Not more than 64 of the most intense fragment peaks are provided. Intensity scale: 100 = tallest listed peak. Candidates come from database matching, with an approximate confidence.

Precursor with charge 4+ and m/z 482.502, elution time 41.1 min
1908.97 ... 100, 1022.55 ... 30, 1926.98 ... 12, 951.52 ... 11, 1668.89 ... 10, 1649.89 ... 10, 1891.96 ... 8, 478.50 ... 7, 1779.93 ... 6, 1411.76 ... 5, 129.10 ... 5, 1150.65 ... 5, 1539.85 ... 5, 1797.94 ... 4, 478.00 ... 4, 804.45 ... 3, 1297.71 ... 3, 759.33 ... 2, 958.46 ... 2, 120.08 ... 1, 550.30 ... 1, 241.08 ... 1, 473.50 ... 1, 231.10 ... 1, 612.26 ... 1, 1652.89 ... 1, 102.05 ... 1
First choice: EEEKNFKAFASLRMAR, probability 0.99
Modifications: none | Elemental formula: C84H135N25O25S | Bond coverage: 9 of 15 | Protein match: Large ribosomal subunit protein eL13 (RPL13, Q56JZ1) | Measured neutral mass: 1925.979 Da
What each peak is: y(7) = 804.45, y(8) +F = 951.52, y(9) +A = 1022.55, y(10) +K = 1150.65, y(11) +F = 1297.71, y(12) +N = 1411.76, y(13) +K = 1539.85, y(14) +E = 1668.89, y(15) +E = 1797.94, y(15)-H2O = 1779.93, b(2)-H2O = 241.08, b(5)-H2O = 612.26, b(6)-H2O = 759.33, b(8)-H2O = 958.46, a(1) = 102.05, a(2) = 231.10, prec-H2O⁴⁺ = 478.00, prec = 1926.98, Imm-F = 120.08

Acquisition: The origin of the sample is Bos taurus. Take into account that no protease digestion was applied to these peptides.